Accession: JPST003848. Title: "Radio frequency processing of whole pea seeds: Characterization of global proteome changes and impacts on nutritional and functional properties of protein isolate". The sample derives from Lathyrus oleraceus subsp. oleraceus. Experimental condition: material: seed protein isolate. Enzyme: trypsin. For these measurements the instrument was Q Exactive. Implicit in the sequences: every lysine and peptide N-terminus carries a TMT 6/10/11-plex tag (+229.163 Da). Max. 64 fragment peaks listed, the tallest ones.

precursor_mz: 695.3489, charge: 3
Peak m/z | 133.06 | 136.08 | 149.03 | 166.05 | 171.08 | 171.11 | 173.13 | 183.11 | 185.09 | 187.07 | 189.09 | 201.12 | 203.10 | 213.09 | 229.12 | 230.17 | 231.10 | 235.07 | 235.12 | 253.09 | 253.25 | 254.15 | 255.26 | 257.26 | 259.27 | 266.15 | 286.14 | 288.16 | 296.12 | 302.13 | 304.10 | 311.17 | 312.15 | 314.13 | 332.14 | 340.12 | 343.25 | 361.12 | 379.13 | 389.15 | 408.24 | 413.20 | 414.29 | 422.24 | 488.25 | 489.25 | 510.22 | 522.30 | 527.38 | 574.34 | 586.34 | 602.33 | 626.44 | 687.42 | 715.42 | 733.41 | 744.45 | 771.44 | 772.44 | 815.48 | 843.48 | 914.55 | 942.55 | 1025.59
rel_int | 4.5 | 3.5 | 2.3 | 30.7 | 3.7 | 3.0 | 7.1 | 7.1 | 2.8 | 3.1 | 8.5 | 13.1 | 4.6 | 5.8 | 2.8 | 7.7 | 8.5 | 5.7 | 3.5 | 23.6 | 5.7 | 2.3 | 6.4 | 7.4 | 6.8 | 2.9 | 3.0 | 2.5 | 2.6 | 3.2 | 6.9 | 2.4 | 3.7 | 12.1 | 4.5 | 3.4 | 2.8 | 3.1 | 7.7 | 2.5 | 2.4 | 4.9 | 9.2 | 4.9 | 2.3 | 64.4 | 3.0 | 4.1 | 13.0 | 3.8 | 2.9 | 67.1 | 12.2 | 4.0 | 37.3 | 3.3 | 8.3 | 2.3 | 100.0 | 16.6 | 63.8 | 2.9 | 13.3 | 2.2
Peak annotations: y1 166.05; int LG 171.11; int VT-CO 173.13; int VT-H2O 183.11; y2-CH4SO 189.09; int VT 201.12; int TE-CO 203.10; int TE-H2O 213.09; int DI 229.12; whole tag 230.17; int TE 231.10; y2-H2O 235.07; y2 253.09; int DIG 286.14; int TVS 288.16; int VSD 302.13; int TET-H2O 314.13; int TET 332.14; y3 340.12; y4-H2O 379.13; b3 489.25; y5 510.22; a4 574.34; b4 602.33; a5 687.42; b5 715.42; a6 744.45; b6 772.44; a7 815.48; b7 843.48; a8 914.55; b8 942.55; b9-H2O 1025.59
Rank 1: GSDILGAVTETVSDIGSSM(+15.99), confident
Modified residues: oxidation on M19; Formula: C83[13C]4H147N20[15N]O35S; Theoretical neutral mass: 2083.0194 Da; Matched intensity: 80%; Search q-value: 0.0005; Neutral mass: 2083.025 Da; Specificity: one end was not made by the enzyme